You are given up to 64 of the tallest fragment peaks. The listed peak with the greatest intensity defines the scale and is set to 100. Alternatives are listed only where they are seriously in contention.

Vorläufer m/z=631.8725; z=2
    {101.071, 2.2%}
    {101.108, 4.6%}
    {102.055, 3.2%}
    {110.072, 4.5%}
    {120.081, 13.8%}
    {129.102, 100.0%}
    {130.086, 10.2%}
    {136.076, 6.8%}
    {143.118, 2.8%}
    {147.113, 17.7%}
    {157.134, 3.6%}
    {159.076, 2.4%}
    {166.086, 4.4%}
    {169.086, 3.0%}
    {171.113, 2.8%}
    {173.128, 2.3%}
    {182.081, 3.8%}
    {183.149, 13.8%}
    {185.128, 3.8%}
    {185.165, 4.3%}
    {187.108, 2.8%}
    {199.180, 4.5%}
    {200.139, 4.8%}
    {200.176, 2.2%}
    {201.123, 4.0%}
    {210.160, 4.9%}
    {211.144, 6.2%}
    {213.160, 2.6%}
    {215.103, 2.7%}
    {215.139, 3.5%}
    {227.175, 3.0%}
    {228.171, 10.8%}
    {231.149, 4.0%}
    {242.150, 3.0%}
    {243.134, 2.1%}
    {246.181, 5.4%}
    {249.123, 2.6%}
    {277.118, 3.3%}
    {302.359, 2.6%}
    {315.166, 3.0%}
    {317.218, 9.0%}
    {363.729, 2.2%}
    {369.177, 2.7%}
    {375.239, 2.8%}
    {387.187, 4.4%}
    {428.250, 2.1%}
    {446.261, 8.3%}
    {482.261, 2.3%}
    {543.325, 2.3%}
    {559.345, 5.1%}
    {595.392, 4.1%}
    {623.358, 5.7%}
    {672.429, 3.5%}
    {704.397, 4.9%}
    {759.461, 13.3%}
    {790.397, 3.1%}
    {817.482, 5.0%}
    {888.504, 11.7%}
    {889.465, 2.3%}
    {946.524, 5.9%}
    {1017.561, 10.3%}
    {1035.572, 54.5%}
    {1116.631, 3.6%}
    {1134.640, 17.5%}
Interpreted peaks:
- 101.108: a1
- 102.055: immonium E
- 120.081: immonium F
- 129.102: y1-H2O
- 130.086: y1-NH3
- 143.118: internal AV-CO
- 147.113: y1
- 171.113: internal AV
- 173.128: internal SL-CO
- 199.180: internal LI-CO
- 200.176: a2
- 201.123: internal SL
- 210.160: b2-H2O
- 211.144: b2-NH3
- 215.139: internal IE-CO
- 227.175: internal LI
- 228.171: b2
- 243.134: internal IE
- 246.181: y2
- 249.123: internal FE-CO
- 277.118: internal FE
- 317.218: y3
- 375.239: b3
- 428.250: y4-H2O
- 446.261: y4
- 559.345: y5
- 623.358: precursor-NH3^2+
- 672.429: y6
- 704.397: b6
- 759.461: y7
- 817.482: b7
- 888.504: y8
- 946.524: b8
- 1017.561: b9
- 1035.572: y9
- 1116.631: b10
- 1134.640: y10
Candidate: KVFESLIEAVK
Confidence: 99%
Mods: none
Elemental formula: C59H99N13O17
Error: +1.8 ppm
Bonds covered: 10 of 10
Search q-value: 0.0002
Residues the ladder does not order: none

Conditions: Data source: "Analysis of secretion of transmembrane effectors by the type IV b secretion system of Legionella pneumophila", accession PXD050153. The biological material was derived from Legionella pneumophila. Protease used: trypsin. The instrument in this experiment was Q Exactive; ions were fragmented by HCD.